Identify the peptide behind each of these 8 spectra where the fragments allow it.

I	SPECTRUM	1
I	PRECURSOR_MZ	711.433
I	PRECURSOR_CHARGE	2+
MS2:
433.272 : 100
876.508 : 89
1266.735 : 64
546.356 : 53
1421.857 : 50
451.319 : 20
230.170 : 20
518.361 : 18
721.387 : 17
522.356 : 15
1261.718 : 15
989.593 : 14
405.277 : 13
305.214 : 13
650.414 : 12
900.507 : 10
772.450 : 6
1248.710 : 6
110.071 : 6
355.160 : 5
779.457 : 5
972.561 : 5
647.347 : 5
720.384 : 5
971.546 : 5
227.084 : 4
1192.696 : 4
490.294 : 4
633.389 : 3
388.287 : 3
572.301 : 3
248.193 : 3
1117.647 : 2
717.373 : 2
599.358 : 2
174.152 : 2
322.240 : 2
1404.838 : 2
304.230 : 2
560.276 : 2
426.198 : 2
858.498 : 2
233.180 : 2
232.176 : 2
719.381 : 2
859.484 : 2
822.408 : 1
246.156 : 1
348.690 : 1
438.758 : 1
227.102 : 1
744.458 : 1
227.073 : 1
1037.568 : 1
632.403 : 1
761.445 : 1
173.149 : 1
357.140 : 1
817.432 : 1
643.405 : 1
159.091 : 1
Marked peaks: 227.10 int. PE | 305.21 whole tag | 355.16 int. PEQ | 405.28 a(1)+ | 426.20 int. PEQA | 433.27 b(1)+ | 438.76 y(5)++ | 451.32 y(1)+ | 518.36 a(2)+ | 522.36 y(2)+ | 546.36 b(2)+ | 632.40 y(3)-H2O+ | 633.39 y(3)-NH3+ | 643.41 b(3)+ | 650.41 y(3)+ | 744.46 a(4)+ | 761.45 y(4)-H2O+ | 772.45 b(4)+ | 779.46 y(4)+ | 858.50 y(5)-H2O+ | 859.48 y(5)-NH3+ | 876.51 y(5)+ | 900.51 b(5)+ | 971.55 b(6)+ | 972.56 y(6)-NH3+ | 989.59 y(6)+ | 1421.86 parent+
Rank 1: [TMTpro]-QIPEQAK[TMTpro]
Confidence in the match: probable, 90%
Competing matches: none found
Modified residues: a TMTpro tag on the N-terminus and a TMTpro tag on K7
Share of listed intensity explained: 70%
Residues the ladder does not order: none

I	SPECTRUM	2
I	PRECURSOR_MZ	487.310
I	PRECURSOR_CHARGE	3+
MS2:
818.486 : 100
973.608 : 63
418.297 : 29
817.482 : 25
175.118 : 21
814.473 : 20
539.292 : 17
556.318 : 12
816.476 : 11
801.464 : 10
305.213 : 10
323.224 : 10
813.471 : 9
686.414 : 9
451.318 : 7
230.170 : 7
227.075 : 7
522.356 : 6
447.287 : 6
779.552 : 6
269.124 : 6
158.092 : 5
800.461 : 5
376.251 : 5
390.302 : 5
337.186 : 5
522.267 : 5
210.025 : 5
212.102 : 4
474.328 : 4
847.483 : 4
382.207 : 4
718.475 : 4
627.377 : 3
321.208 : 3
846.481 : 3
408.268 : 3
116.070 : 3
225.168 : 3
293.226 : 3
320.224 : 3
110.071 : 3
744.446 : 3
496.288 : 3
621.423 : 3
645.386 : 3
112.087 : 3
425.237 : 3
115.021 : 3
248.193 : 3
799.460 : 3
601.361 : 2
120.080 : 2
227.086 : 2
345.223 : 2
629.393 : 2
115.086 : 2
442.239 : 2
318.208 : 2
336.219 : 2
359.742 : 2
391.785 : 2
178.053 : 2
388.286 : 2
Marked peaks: 305.21 whole tag | 359.74 y(4)++ | 376.25 b(1)+ | 408.27 y(5)++ | 447.29 b(2)+ | 451.32 y(1)+ | 522.36 y(2)+ | 621.42 y(3)+ | 627.38 b(4)-H2O+ | 645.39 b(4)+ | 718.48 y(4)+
Rank 1: [TMTpro]-AAPTPPVAK[TMTpro]
Confidence in the match: probable, 90%
Competing matches: none found
Modified residues: a TMTpro tag on the N-terminus and a TMTpro tag on K9
Share of listed intensity explained: 10%
Residues the ladder does not order: P3-T4

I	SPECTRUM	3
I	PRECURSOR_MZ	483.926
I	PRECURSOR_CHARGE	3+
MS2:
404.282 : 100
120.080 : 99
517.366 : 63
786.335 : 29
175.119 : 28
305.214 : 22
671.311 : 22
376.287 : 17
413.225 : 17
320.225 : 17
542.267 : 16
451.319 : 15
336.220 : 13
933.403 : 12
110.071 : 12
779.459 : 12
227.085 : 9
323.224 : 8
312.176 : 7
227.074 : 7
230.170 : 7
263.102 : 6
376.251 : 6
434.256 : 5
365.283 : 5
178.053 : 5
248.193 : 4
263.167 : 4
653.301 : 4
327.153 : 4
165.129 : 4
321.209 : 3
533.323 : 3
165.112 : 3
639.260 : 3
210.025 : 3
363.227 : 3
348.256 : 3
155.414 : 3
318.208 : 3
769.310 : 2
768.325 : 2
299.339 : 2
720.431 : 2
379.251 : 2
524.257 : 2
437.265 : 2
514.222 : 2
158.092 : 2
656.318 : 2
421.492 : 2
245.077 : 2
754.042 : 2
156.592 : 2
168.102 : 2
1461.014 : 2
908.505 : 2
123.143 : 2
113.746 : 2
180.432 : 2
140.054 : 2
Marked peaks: 110.07 immonium H | 120.08 immonium F | 156.59 y(2)++ | 158.09 y(1)-NH3+ | 175.12 y(1)+ | 245.08 int. DE | 263.10 int. FD | 305.21 whole tag | 312.18 y(2)+ | 327.15 y(5)-H2O++ | 376.29 a(1)+ | 404.28 b(1)+ | 413.23 y(3)+ | 517.37 b(2)+ | 524.26 y(4)-H2O+ | 542.27 y(4)+ | 653.30 y(5)-H2O+ | 671.31 y(5)+ | 768.33 y(6)-H2O+ | 769.31 y(6)-NH3+ | 779.46 b(4)+ | 786.34 y(6)+ | 908.51 b(5)+ | 933.40 y(7)+
Rank 1: [TMTpro]-VIFDEETHR
Confidence in the match: confident, 99%
Competing matches: none found
Modified residues: a TMTpro tag on the N-terminus
Share of listed intensity explained: 75%
Residues the ladder does not order: none

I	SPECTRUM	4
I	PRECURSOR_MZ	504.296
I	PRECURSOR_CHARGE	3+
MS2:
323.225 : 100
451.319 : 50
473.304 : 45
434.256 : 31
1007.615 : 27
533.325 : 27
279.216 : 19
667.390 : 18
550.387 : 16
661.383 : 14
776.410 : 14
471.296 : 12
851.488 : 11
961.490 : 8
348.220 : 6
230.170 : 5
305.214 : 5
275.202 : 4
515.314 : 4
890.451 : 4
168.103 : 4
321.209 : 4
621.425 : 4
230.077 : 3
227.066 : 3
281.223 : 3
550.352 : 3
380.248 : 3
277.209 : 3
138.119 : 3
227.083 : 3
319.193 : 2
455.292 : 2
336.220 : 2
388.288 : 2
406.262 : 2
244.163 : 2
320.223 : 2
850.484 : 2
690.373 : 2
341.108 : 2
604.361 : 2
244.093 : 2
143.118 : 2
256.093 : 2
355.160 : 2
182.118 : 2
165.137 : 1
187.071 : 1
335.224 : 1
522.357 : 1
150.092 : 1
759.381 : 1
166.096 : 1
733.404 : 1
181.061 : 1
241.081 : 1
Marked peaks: 305.21 whole tag | 406.26 a(1)+ | 434.26 b(1)+ | 451.32 y(1)+ | 515.31 b(2)-H2O+ | 533.33 b(2)+ | 550.39 y(2)+ | 621.43 y(3)+ | 661.38 b(3)+ | 759.38 b(4)-NH3+ | 776.41 b(4)+ | 890.45 b(5)+ | 961.49 b(6)+
Rank 1: [TMTpro]-EVQDNAVK[TMTpro]
Confidence in the match: confident, 98%
Competing matches: none found
Modified residues: a TMTpro tag on the N-terminus and a TMTpro tag on K8
Share of listed intensity explained: 36%
Residues the ladder does not order: none

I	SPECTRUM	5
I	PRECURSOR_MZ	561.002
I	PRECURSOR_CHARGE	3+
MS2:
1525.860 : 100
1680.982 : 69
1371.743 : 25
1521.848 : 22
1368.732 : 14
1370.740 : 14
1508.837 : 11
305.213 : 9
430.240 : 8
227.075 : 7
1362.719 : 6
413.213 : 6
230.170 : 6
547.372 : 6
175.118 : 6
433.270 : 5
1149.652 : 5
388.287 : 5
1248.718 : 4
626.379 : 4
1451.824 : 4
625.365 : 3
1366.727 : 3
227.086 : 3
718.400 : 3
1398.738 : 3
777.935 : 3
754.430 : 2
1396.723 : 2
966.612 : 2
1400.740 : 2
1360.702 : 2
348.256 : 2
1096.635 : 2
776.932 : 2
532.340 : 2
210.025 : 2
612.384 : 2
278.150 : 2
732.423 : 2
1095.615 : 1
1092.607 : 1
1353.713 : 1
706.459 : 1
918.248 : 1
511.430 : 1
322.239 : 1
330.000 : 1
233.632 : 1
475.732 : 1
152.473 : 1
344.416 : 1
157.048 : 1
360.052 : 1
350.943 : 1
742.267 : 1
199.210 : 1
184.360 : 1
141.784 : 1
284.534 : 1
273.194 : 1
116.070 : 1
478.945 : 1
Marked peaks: 175.12 y(1)+ | 305.21 whole tag | 413.21 y(4)-NH3+ | 430.24 y(4)+ | 433.27 b(1)+ | 532.34 b(2)+ | 626.38 b(6)++ | 718.40 b(4)+ | 1149.65 y(8)+ | 1248.72 y(9)+ | 1680.98 parent+
Rank 1: [TMTpro]-QVGETK[TMTpro]PGTR
Confidence in the match: likely, 75%
Competing matches: other - unlikely, 25%

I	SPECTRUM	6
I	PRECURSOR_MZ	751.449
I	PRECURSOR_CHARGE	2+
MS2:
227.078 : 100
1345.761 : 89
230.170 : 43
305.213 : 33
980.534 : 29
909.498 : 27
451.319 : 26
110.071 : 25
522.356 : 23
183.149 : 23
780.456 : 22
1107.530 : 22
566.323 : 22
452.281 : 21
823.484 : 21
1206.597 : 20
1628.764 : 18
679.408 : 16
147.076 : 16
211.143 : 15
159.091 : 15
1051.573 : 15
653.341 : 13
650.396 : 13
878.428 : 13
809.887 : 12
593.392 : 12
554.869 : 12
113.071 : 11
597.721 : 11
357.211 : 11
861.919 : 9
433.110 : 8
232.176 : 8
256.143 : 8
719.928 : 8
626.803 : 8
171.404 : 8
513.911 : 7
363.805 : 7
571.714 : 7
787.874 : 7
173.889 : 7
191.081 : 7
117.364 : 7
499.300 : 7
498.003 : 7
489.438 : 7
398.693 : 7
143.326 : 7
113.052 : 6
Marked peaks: 305.21 whole tag | 451.32 y(1)+ | 452.28 b(1)+ | 522.36 y(2)+ | 566.32 b(2)+ | 593.39 y(3)+ | 679.41 b(3)+ | 780.46 b(4)+ | 823.48 y(5)+ | 909.50 b(5)+ | 980.53 b(6)+ | 1051.57 b(7)+
Rank 1: [TMTpro]-FNLTEAAK[TMTpro]
Confidence in the match: probable, 95%
Competing matches: none found
Modified residues: a TMTpro tag on the N-terminus and a TMTpro tag on K8
Share of listed intensity explained: 30%
Residues the ladder does not order: none

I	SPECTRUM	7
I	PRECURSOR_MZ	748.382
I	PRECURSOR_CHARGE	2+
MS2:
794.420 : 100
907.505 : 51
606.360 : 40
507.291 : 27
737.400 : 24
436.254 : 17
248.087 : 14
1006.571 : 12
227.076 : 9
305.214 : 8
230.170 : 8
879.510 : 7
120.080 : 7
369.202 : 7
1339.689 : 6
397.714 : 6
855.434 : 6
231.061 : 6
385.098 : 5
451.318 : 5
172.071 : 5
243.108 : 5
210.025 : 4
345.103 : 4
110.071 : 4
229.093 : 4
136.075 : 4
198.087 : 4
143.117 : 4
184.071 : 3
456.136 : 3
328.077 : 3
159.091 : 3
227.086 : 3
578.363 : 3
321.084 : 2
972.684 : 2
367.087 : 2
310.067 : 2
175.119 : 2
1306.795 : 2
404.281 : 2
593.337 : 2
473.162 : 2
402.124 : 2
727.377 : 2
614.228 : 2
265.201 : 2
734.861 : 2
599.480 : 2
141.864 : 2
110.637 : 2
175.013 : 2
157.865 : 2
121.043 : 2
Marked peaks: 172.07 int. GN | 229.09 int. NN | 231.06 y(2)-NH3+ | 243.11 int. AGN | 248.09 y(2)+ | 305.21 whole tag | 345.10 y(3)-NH3+ | 402.12 y(4)-NH3+ | 436.25 b(1)+ | 473.16 y(5)-NH3+ | 507.29 b(2)+ | 578.36 a(3)+ | 606.36 b(3)+ | 737.40 b(4)+ | 794.42 b(5)+ | 879.51 a(6)+ | 907.51 b(6)+ | 1006.57 b(7)+
Rank 1: [TMTpro]-MAVMGIVAGNND
Confidence in the match: confident, 99%
Competing matches: none found
Modified residues: a TMTpro tag on the N-terminus
Share of listed intensity explained: 71%
Residues the ladder does not order: A8-N10, N11-D12

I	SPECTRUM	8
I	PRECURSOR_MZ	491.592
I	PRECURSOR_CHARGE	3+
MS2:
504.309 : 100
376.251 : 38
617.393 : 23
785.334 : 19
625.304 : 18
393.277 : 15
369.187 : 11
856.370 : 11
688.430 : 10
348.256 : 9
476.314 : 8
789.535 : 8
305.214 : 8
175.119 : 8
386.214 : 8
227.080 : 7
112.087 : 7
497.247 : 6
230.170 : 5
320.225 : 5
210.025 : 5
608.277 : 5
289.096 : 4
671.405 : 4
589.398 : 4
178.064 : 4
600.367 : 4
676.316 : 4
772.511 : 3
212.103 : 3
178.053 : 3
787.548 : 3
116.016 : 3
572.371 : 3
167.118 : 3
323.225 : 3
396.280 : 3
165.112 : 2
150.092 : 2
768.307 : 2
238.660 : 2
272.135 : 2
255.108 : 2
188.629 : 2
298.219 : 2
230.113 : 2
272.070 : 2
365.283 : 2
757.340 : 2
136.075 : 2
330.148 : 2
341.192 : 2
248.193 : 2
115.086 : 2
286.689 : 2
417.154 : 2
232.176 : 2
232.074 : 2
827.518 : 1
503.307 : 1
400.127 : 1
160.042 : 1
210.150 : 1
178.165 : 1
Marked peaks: 112.09 immonium R-NH3 | 136.08 immonium Y | 175.12 y(1)+ | 272.14 y(2)-H2O+ | 305.21 whole tag | 348.26 a(1)+ | 376.25 b(1)+ | 589.40 a(4)+ | 617.39 b(4)+ | 688.43 b(5)+
Rank 1: [TMTpro]-AAVAAMSNYDR
Confidence in the match: unlikely, 25%
Competing matches: other - likely, 75%

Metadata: Enzymatic digestion was performed using trypsin. Instrument used: Orbitrap Exploris 480. Fragments with a clear isotope pattern were recalculated as singly charged ions.